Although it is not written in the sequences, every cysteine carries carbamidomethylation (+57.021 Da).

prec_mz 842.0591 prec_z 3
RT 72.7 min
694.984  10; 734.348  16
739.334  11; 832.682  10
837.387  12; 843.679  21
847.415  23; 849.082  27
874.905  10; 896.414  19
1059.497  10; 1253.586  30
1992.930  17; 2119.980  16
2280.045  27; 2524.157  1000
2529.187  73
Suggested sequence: FPYNNFLYPDYKDAIEKEEE
How sure: very likely, 90%
Calculated mass: 2523.1482 Da; Bonds covered: 6 of 19; Source protein: GTPase HflX (hflX, A5FKR3); Position in protein: 390-409; Organism: Flavobacterium johnsoniae; Measured neutral mass: 2523.155 Da; Order not fixed by the main ion series: F1-P2, Y3-L7, P9-D10, Y11-D13, I15-E20
Interpreted peaks: 2524.157 [precursor]; 1253.586 [y10]; 2280.045 [y18]; 847.415 [y7]; 896.414 [b7]; 1059.497 [b8]; 874.905 [b14++]

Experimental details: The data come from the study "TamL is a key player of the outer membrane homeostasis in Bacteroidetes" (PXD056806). Sample from Flavobacterium johnsoniae. Sample details: medium: CYE medium. Protease for the digest: trypsin. The mass spectrometer was timsTOF Pro.